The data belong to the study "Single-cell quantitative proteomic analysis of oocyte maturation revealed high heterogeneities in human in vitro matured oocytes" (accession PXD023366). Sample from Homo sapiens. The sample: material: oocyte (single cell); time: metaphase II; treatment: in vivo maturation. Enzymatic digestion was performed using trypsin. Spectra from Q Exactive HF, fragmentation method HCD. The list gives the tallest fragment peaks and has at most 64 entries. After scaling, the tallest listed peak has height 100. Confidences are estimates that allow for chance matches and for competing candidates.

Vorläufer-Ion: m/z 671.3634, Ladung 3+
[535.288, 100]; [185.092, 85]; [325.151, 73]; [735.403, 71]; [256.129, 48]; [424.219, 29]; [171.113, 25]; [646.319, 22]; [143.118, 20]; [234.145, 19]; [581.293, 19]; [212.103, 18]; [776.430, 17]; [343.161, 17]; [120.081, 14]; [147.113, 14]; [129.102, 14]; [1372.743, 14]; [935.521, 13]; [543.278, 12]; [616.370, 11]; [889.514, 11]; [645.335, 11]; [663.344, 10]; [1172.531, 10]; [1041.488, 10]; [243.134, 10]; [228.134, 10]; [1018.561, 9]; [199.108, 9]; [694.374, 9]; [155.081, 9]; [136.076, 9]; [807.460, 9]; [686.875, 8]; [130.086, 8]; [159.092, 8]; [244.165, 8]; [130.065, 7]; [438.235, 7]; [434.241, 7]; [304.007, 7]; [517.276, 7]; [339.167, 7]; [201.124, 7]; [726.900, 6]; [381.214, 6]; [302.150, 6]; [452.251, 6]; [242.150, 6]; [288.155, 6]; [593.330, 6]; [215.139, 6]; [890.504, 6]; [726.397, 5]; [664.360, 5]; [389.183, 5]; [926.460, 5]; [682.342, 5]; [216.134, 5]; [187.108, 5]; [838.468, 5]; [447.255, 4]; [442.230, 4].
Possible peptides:
#1 [Acetyl]-AAASVTPPGSLELLQPGFSK | 99%
Modified residues: acetylation on the N-terminus | Intensity explained: 79% | Source protein: TNF receptor-associated factor 2 (TRAF2, Q12933) | Stretches of unproven order: A1-A2, P8-L11
Ion assignments:
- 120.081: imm(F)
- 129.102: y1-18
- 130.086: y1-17
- 147.113: y1
- 155.081: int(PG)
- 185.092: b2
- 187.108: int(SV)
- 199.108: int(TP)
- 201.124: int(VT)
- 215.139: int(LE-28)
- 216.134: y2-18
- 228.134: a3
- 234.145: y2
- 242.150: int(LQ)
- 243.134: int(LE)
- 256.129: b3
- 288.155: int(SVT)
- 302.150: int(PGF)
- 325.151: b4-18
- 339.167: int(PPGS)
- 343.161: b4
- 381.214: y3
- 389.183: int(PGFS)
- 424.219: b5-18
- 438.235: y4
- 442.230: b5
- 452.251: int(PPGSL)
- 517.276: y5-18
- 535.288: y5
- 543.278: b6
- 581.293: int(PPGSLE)
- 645.335: y6-18
- 646.319: y6-17
- 663.344: y6
- 686.875: y13^2+
- 726.397: y14-18^2+
- 726.900: y14-18^2+ 13C
- 735.403: y14^2+
- 776.430: y7
- 889.514: y8
- 1018.561: y9
- 1372.743: y13
Probably mixed in: AVMDDFAAFVEK (2+), giving b2 171.113, y5 593.330, y8 926.460, y9 1041.488, y10 1172.531